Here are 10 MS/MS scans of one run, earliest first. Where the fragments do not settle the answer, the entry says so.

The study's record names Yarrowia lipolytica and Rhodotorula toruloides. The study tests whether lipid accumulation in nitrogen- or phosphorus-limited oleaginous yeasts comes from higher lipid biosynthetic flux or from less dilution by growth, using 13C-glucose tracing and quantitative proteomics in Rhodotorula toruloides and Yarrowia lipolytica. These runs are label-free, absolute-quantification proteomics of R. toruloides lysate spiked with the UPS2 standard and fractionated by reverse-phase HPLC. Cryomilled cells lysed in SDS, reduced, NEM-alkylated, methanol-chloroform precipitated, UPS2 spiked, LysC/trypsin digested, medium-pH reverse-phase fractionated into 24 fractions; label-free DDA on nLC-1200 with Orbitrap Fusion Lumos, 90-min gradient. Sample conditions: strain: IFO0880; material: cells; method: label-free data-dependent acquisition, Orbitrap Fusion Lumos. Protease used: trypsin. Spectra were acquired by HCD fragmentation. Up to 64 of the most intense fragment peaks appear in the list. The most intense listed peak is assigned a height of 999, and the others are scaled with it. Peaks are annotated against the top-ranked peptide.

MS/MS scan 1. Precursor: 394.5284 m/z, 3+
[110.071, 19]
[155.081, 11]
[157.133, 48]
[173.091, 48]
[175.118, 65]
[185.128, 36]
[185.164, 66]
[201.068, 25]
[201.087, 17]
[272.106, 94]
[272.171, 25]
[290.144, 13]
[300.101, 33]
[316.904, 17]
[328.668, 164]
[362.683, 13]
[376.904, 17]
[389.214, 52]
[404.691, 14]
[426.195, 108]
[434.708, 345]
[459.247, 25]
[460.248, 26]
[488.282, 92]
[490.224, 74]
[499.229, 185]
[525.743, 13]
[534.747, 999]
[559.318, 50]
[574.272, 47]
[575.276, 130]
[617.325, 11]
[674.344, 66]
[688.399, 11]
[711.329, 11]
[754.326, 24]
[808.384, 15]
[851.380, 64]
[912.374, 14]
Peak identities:
- 157.133: a2
- 173.091: AE-CO internal
- 175.118: y1
- 185.128: b2
- 201.087: AE internal
- 272.171: y2
- 328.668: y4 2+
- 426.195: y6-NH3 2+
- 434.708: y6 2+
- 490.224: y7-H2O 2+
- 499.229: y7 2+
- 525.743: y8-H2O 2+
- 534.747: y8 2+
- 754.326: y5-NH3
- 851.380: y6-NH3
Match: IAEPDRC(+125.05)PR
Confidence: 0.99
Monoisotopic mass: 1180.5659 Da
Matched intensity: 72%
Bond coverage: 6 of 8

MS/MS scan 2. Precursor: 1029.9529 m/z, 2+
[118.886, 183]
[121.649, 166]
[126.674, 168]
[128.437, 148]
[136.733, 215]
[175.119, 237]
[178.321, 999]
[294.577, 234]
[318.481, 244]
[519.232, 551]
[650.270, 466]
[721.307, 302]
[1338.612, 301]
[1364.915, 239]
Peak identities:
- 175.119: y1
- 519.232: b5
- 650.270: b6
- 721.307: b7
- 1338.612: y13
Match: (-17.03)-QHAQAMAAQQSQGGYSAADR
Confidence: 0.60

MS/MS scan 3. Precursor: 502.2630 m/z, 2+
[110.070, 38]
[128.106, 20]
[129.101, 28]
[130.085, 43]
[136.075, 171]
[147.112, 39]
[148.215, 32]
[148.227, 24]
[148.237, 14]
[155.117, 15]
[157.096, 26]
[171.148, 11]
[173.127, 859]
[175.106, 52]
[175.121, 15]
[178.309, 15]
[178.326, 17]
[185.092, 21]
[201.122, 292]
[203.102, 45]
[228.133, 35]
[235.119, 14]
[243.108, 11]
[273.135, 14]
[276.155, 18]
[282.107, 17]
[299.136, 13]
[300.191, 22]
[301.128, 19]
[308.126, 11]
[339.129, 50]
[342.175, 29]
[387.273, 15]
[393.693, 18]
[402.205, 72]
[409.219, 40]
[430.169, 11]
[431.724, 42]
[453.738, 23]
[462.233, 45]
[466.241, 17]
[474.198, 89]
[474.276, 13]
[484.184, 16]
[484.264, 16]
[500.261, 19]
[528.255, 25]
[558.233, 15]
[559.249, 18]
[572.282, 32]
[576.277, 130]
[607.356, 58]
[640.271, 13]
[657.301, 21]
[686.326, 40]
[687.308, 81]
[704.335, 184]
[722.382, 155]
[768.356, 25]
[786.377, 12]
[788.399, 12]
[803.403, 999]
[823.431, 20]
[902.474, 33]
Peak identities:
- 129.101: y1-H2O
- 130.085: y1-NH3
- 147.112: y1
- 173.127: a2
- 201.122: b2
- 228.133: VQ internal
- 243.108: QN internal
- 273.135: NW-CO internal
- 276.155: y2
- 300.191: b3
- 301.128: NW internal
- 342.175: VQN internal
- 393.693: y6-NH3 2+
- 402.205: y6 2+
- 430.169: NWE internal
- 462.233: y3
- 528.255: VQNW internal
- 558.233: QNWE internal
- 559.249: y4-NH3
- 576.277: y4
- 686.326: y5-H2O
- 687.308: y5-NH3
- 704.335: y5
- 786.377: y6-NH3
- 803.403: y6
- 902.474: y7
Match: TVVQNWEK
Confidence: 0.99
Monoisotopic mass: 1002.5134 Da
Matched intensity: 71%
Bond coverage: 7 of 7

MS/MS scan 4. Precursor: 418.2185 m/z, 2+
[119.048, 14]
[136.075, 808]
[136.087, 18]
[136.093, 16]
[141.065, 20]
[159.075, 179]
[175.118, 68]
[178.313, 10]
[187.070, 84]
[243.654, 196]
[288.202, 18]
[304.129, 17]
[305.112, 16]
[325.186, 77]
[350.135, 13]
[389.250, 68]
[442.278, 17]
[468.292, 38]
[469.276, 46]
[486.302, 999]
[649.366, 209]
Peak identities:
- 136.075: Imm-Y
- 159.075: a2
- 175.118: y1
- 187.070: b2
- 243.654: y4 2+
- 288.202: y2
- 325.186: y5 2+
- 350.135: b3
- 389.250: y3
- 468.292: y4-H2O
- 469.276: y4-NH3
- 486.302: y4
- 649.366: y5
Match: DAYPTLR
Confidence: 0.99
Monoisotopic mass: 834.4236 Da
Matched intensity: 96%
Bond coverage: 5 of 6

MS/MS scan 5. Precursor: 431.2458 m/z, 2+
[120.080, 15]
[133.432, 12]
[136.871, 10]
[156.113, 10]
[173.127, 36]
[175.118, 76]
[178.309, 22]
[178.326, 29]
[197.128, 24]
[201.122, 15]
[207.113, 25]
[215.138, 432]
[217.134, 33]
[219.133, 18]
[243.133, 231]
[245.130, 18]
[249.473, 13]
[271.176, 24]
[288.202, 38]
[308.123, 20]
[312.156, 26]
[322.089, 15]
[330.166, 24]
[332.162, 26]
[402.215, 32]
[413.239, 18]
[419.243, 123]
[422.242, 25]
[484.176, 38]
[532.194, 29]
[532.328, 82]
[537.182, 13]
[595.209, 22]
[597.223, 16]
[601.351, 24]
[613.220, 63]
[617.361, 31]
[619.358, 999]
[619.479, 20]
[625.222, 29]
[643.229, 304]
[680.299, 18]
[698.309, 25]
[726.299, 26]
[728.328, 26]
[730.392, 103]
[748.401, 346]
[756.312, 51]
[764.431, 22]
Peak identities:
- 173.127: SI-CO internal
- 175.118: y1
- 201.122: SI internal
- 215.138: a2
- 243.133: b2
- 245.130: IM internal
- 271.176: y2-NH3
- 288.202: y2
- 312.156: b3-H2O
- 330.166: b3
- 332.162: SIM internal
- 402.215: y3-NH3
- 419.243: y3
- 422.242: precursor-H2O 2+
- 532.328: y4
- 601.351: y5-H2O
- 619.358: y5
- 730.392: y6-H2O
- 748.401: y6
Match: LESIMLR
Confidence: 0.99
Monoisotopic mass: 860.4790 Da
Matched intensity: 73%
Bond coverage: 6 of 6

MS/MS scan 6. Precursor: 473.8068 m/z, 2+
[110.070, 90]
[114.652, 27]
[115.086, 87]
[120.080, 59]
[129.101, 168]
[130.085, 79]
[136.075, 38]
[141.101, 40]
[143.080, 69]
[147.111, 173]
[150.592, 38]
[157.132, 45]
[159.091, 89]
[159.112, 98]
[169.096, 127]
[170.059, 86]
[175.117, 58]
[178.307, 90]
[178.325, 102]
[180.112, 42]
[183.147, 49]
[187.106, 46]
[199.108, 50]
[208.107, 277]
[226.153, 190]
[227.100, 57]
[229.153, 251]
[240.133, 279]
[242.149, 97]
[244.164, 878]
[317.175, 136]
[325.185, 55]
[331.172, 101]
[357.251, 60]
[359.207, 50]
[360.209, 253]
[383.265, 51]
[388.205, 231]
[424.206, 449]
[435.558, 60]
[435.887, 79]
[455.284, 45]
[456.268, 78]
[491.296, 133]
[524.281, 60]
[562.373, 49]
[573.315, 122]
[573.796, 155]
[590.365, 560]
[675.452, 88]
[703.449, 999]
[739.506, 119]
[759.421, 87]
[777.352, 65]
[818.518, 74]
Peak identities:
- 120.080: Imm-F
- 129.101: y1-H2O
- 130.085: y1-NH3
- 147.111: y1
- 226.153: y2-H2O
- 244.164: y2
- 357.251: y3
- 491.296: b4
- 562.373: a5
- 590.365: b5
- 675.452: a6
- 703.449: b6
- 818.518: y7
Match: KKFSVLPK
Confidence: 0.98
Monoisotopic mass: 945.6011 Da
Matched intensity: 44%
Bond coverage: 5 of 7

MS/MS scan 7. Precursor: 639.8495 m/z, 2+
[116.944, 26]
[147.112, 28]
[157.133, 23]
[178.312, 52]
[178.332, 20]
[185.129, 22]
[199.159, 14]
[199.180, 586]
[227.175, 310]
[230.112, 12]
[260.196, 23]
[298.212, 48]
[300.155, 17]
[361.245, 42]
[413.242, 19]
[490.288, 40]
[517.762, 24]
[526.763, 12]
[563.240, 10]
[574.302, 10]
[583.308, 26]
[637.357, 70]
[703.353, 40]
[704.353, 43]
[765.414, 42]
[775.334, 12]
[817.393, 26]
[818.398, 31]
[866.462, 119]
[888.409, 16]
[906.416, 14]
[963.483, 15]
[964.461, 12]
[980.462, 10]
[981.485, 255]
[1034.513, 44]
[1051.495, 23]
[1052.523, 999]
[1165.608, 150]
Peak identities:
- 147.112: y1
- 157.133: LA-CO internal
- 185.129: LA internal
- 199.180: a2
- 227.175: b2
- 230.112: TQ internal
- 260.196: y2
- 298.212: b3
- 300.155: LAD internal
- 361.245: y3
- 413.242: b4
- 490.288: y4
- 517.762: y9-H2O 2+
- 526.763: y9 2+
- 574.302: y10-H2O 2+
- 583.308: y10 2+
- 637.357: y5
- 765.414: y6
- 866.462: y7
- 963.483: y8-H2O
- 964.461: y8-NH3
- 981.485: y8
- 1034.513: y9-H2O
- 1052.523: y9
- 1165.608: y10
Match: ILADTQFETLK
Confidence: 0.99
Monoisotopic mass: 1277.6867 Da
Matched intensity: 90%
Bond coverage: 10 of 10

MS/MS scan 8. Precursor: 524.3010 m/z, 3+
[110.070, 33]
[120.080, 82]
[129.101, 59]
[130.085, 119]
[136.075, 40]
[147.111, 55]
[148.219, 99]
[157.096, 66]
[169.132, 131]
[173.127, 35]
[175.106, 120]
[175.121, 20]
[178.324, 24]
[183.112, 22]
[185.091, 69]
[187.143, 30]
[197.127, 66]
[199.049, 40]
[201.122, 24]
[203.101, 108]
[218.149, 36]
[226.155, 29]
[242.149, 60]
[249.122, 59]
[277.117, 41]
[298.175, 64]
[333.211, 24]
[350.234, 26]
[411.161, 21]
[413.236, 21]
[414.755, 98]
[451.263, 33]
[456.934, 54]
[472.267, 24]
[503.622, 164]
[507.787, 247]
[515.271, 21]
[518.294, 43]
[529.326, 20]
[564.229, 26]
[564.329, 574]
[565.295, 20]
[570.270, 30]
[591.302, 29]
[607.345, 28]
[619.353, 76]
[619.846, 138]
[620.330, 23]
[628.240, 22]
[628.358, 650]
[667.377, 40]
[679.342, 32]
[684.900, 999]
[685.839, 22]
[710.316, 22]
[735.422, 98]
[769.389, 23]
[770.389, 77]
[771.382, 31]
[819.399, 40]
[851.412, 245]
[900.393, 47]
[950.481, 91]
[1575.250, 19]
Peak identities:
- 175.106: a2
- 175.121: y1
- 185.091: b2-H2O
- 203.101: b2
- 242.149: LQ internal
- 298.175: b3-H2O
- 350.234: y6 2+
- 414.755: y7 2+
- 456.934: y12 3+
- 472.267: y8 2+
- 507.787: y9 2+
- 518.294: precursor-H2O 3+
- 564.329: y10 2+
- 619.353: y11-H2O 2+
- 619.846: y11-NH3 2+
- 628.358: b6
- 684.900: y12 2+
- 735.422: y13 2+
Match: TTLQLADEAALLRR
Confidence: 0.99
Monoisotopic mass: 1569.8839 Da
Matched intensity: 61%
Bond coverage: 8 of 13

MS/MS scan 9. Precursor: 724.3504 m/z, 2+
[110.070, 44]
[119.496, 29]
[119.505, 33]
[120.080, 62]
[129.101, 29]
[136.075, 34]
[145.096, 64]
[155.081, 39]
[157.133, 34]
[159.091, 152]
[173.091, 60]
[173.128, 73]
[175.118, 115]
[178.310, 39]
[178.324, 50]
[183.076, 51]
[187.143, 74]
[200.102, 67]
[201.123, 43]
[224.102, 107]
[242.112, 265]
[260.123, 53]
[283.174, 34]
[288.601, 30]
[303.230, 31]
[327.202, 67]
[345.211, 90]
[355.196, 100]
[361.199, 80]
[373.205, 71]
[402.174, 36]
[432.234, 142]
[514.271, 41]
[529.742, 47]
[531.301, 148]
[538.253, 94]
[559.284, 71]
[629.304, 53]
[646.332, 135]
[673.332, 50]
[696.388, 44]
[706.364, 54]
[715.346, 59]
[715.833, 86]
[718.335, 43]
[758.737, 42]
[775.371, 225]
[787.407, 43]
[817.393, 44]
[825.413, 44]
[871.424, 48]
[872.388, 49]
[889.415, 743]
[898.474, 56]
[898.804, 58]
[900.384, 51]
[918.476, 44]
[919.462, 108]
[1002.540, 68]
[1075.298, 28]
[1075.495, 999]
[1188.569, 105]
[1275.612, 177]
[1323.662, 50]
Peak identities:
- 145.096: a2
- 155.081: b2-H2O
- 159.091: Imm-W
- 173.091: b2
- 173.128: SL-CO internal
- 175.118: y1
- 201.123: SL internal
- 242.112: b3-H2O
- 260.123: b3
- 345.211: a4
- 355.196: b4-H2O
- 361.199: y2
- 373.205: b4
- 432.234: y3
- 514.271: y4-NH3
- 529.742: y8-NH3 2+
- 531.301: y4
- 538.253: y8 2+
- 559.284: b5
- 629.304: y5-NH3
- 646.332: y5
- 673.332: b6
- 715.346: precursor-H2O 2+
- 715.833: precursor-NH3 2+
- 775.371: y6
- 872.388: y7-NH3
- 889.415: y7
- 900.384: b8-NH3
- 1075.495: y8
- 1188.569: y9
- 1275.612: y10
Match: ATSLWNEDVAWR
Confidence: 0.99
Monoisotopic mass: 1446.6892 Da
Matched intensity: 73%
Bond coverage: 10 of 11

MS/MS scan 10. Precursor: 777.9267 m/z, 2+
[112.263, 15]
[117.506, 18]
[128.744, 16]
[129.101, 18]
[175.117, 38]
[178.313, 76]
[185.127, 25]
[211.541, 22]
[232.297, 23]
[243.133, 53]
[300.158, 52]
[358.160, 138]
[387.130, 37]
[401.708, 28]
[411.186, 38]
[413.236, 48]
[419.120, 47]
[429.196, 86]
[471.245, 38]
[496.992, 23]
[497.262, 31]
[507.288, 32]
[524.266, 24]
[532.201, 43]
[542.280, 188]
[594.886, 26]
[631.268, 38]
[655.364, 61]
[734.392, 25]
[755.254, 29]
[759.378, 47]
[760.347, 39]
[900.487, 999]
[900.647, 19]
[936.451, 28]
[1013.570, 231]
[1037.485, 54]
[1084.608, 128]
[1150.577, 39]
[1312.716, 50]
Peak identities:
- 175.117: y1
- 185.127: LA internal
- 243.133: b2
- 358.160: b3
- 413.236: DLAL internal
- 429.196: EDLA internal
- 471.245: b4
- 507.288: y10 2+
- 524.266: b5-H2O
- 542.280: b5
- 655.364: b6
- 900.487: y9
- 1013.570: y10
- 1084.608: y11
- 1312.716: y13
Match: IEDLALPSQAASALR
Confidence: 0.90
Monoisotopic mass: 1553.8413 Da
Matched intensity: 72%
Bond coverage: 6 of 14